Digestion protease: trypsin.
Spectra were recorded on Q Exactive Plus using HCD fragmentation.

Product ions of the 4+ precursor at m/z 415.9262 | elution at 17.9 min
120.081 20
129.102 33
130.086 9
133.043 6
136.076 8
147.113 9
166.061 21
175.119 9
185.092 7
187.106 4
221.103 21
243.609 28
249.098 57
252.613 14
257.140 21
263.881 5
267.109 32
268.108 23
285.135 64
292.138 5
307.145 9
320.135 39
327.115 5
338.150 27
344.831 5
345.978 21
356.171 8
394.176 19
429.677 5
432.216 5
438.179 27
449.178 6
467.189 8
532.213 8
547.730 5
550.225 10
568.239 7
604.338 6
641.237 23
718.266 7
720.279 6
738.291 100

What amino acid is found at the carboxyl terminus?
Lysine, symbol K.

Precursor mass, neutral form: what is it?
Result 1659.676 Da; calc: (m/z − 1.00728) × 4.

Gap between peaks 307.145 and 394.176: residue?
The residue matching the gap of 87.031 is serine (S), residue mass 87.032.

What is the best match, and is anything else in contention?
EHAETAFHPSC[Carbamidomethyl]SC[Carbamidomethyl]K [99%]

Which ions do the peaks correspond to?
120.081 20 imm(F)
129.102 33 y_1-H2O
130.086 9 y_1-NH3
133.043 6 imm(C(cam))
136.076 8 unknown
147.113 9 y_1
166.061 21 unknown
175.119 9 unknown
185.092 7 int(PS)
187.106 4 unknown
221.103 21 unknown
243.609 28 unknown
249.098 57 b_2-H2O
252.613 14 unknown
257.140 21 int(FH-CO)
263.881 5 unknown
267.109 32 b_2
268.108 23 unknown
285.135 64 int(FH)
292.138 5 unknown
307.145 9 y_2
320.135 39 unknown
327.115 5 unknown
338.150 27 b_3
344.831 5 unknown
345.978 21 unknown
356.171 8 int(AFH)
394.176 19 y_3
429.677 5 unknown
432.216 5 unknown
438.179 27 y_7(2+)
449.178 6 b_4-H2O
467.189 8 b_4
532.213 8 unknown
547.730 5 unknown
550.225 10 b_5-H2O
568.239 7 b_5
604.338 6 unknown
641.237 23 y_5
718.266 7 unknown
720.279 6 y_6-H2O
738.291 100 y_6

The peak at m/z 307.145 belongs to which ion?
The ion at m/z 307.145 is y_2, corresponding to the last 2 residues (CK), charge 1+.

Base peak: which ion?
The ion at m/z 738.291 is y_6, corresponding to the last 6 residues (PSCSCK), charge 1+.

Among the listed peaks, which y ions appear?
y1, y2, y3, y5, y6 and y7.